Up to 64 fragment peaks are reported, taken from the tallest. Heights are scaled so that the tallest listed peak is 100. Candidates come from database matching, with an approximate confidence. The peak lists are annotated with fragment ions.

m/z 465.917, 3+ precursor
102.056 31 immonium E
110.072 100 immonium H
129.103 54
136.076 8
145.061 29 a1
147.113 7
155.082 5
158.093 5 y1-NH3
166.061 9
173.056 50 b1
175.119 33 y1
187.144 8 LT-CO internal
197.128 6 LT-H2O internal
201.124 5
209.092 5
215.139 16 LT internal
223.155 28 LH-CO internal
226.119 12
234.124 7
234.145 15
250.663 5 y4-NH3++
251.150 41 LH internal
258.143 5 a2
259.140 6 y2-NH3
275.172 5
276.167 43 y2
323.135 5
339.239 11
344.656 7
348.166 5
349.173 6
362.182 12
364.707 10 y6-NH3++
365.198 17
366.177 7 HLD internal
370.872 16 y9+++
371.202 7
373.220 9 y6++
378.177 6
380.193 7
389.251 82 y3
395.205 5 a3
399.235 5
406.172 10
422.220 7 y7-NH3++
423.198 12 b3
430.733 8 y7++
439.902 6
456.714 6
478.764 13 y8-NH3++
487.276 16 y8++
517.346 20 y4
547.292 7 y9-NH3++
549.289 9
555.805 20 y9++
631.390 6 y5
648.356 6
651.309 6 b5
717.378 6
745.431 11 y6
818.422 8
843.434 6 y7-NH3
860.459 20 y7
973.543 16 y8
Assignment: [Carbamyl]-ELHLDNNKLTR
ID confidence: 0.99
Share of listed intensity explained: 72%
Cleavages seen: 10 of 10
Observed mass: 1394.729 Da
Order not shown by the fragments: none

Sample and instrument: organism=Homo sapiens. Conditions of this sample: material: lung tissue; clinical group: lung squamous cell carcinoma tumor; method: label-free LC-MS/MS, Q Exactive, basic reversed-phase fractionation; fraction: bRPLC fraction 07. Cleaved with trypsin. Fragmentation was carried out by HCD.